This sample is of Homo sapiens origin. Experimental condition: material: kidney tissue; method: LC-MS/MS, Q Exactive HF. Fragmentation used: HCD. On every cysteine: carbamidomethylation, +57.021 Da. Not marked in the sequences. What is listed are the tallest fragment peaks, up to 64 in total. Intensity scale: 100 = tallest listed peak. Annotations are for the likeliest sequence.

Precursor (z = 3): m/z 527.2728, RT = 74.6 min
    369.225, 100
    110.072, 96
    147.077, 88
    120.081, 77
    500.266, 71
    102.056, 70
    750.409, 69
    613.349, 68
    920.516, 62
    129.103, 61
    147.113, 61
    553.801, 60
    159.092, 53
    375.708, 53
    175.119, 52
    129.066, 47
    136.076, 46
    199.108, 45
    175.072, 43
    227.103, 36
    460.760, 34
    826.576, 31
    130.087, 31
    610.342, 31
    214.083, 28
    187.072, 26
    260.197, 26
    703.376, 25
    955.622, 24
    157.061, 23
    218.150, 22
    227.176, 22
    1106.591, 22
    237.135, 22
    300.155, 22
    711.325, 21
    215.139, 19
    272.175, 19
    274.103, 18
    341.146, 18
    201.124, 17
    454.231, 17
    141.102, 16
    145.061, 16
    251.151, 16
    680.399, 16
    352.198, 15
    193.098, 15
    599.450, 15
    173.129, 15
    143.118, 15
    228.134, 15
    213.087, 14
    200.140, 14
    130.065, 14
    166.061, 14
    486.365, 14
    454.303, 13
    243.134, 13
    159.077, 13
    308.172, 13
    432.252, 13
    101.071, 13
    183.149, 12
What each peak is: 175.119 is y1, 272.175 is y2, 369.225 is y3, 500.266 is y4, 613.349 is y5, 750.409 is y6, 375.708 is y6(2+), 432.252 is y7(2+), 920.516 is y8, 460.760 is y8(2+), 1106.591 is y9, 553.801 is y9(2+), 610.342 is y10(2+), 703.376 is y12(2+), 175.072 is b2, 352.198 is y3-NH3, 157.061 is b2-H2O, 214.083 is b3-H2O, 147.077 is a2, 145.061 is int(SG), 159.077 is int(GE-CO), 187.072 is int(GE), 215.139 is int(EL-CO), 243.134 is int(EL), 251.151 is int(IH), 274.103 is int(SGE), 300.155 is int(GEL), 308.172 is int(GIH), 102.056 is E immonium, 110.072 is H immonium, 159.092 is W immonium
Candidate: SSGELWGIHLMPPR
Conf.: 0.99
Next best: none
Formula: C71H110N20O19S | Precursor mass error: -0.7 ppm